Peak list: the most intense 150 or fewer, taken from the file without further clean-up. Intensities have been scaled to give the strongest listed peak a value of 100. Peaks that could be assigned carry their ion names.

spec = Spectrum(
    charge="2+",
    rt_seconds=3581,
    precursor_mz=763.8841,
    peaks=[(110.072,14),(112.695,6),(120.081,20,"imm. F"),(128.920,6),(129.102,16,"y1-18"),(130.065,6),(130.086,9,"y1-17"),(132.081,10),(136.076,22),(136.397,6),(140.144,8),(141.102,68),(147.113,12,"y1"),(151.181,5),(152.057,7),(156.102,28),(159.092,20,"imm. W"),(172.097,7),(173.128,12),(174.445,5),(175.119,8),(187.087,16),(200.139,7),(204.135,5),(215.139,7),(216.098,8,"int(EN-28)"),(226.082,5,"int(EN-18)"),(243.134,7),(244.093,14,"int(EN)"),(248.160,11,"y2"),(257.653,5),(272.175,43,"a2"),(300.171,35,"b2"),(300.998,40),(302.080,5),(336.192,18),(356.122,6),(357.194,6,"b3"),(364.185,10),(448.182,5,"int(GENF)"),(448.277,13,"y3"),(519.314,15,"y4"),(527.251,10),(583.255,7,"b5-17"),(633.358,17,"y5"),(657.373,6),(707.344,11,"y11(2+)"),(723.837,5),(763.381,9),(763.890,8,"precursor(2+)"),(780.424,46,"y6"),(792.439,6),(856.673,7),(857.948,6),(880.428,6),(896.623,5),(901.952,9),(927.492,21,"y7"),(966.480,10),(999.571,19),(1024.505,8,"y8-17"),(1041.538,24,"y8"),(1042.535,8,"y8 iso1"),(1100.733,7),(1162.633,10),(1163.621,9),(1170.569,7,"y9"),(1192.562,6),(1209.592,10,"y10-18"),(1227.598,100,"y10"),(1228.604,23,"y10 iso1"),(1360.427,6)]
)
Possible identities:
1) LWGENFFNAK[Lactyl]TK: very likely, 90%
Modifications: lactylation on K10
Chemical formula: C72H103N17O20
Monoisotopic mass: 1525.7565 Da
Precursor mass error: -1.9 ppm
Explained intensity: 52%
Bonds covered: 11 of 11
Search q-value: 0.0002
Measured neutral mass: 1525.754 Da

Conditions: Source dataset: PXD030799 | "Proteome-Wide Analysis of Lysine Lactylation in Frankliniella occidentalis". Species: Frankliniella sp. BIOUG14947-G11. Sample details: material: whole insect; extract: anti-lactyllysine immunoaffinity enrichment. Protein cleavage by trypsin. MS instrument: Q Exactive HF | fragmentation: HCD.